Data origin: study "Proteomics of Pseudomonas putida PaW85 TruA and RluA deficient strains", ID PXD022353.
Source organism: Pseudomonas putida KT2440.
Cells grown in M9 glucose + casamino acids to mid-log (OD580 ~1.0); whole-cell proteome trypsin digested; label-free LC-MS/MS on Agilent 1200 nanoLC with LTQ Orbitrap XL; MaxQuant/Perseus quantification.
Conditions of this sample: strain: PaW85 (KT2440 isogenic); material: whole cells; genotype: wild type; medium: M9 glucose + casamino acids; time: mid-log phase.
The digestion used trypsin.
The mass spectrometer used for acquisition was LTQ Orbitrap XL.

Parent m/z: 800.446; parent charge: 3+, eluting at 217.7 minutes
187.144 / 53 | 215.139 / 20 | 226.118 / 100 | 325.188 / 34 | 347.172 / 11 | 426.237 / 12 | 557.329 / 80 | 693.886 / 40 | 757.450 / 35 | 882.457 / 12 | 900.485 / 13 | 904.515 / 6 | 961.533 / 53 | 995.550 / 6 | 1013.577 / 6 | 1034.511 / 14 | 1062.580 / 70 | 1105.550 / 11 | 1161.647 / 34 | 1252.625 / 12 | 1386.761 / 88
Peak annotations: {"a2": 187.144, "b2": 215.139, "int PQ": 226.118, "int PQV": 325.188, "int PQVT": 426.237, "y5": 557.329, "y13^2": 693.886, "y7": 757.450, "b10-18": 882.457, "b10": 900.485, "y8": 904.515, "y9": 961.533, "b11-18": 995.550, "b11": 1013.577, "y10": 1062.580, "y11": 1161.647, "y13": 1386.761}
Rank 1: TLSATGAVQALPQVTGFSLPEIAK
Conf.: 90%
Competing matches: none close
Modified residues: none | Chemical formula: C108H179N27O34 | Calculated monoisotopic mass: 2398.3108 Da | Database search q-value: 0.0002 | Protein's organism: Pseudomonas putida | Precursor neutral mass: 2398.316 Da